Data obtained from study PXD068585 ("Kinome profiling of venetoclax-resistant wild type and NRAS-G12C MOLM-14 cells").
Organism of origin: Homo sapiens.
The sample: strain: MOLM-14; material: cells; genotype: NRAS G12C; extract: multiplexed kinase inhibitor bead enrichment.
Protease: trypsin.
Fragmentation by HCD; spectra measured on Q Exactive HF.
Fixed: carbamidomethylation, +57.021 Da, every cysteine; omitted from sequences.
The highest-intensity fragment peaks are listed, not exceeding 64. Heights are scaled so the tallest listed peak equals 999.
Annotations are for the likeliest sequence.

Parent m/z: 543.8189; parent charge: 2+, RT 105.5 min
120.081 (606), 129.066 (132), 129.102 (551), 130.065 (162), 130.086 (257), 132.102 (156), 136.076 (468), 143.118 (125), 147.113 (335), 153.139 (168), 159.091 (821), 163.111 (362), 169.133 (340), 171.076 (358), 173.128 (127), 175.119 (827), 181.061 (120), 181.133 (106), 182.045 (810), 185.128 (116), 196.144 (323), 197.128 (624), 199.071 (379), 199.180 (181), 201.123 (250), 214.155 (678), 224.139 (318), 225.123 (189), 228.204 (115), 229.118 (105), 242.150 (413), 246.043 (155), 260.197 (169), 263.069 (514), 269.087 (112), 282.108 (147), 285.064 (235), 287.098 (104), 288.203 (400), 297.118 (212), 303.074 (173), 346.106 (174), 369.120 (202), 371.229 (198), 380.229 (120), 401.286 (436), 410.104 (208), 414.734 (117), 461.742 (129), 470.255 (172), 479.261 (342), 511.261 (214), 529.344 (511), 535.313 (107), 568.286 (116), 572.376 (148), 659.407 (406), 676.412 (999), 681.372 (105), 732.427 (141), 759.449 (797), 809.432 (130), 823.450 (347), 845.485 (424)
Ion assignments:
ion	m/z
y1	147.113
y2	260.197
y5	572.376
y6	659.407
y7	845.485
b2	242.150
y1-H2O	129.102
y1-NH3	130.086
y3-NH3	371.229
y7-NH3++	414.734
b2-H2O	224.139
b2-NH3	225.123
b5-H2O	568.286
b6-H2O	681.372
b7-H2O	809.432
a2	214.155
imm(W)	159.091
Sequence: QLWSALQLK
Confidence: 0.99
PTMs: none; Elemental formula: C51H83N13O13; Calculated mass: 1085.6233 Da; Intensity explained: 28%; Bond coverage: 5 of 8; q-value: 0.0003; Protein: Ketosamine-3-kinase (FN3KRP, Q9HA64); Precursor neutral mass: 1085.623 Da; Specificity: one end was not made by the enzyme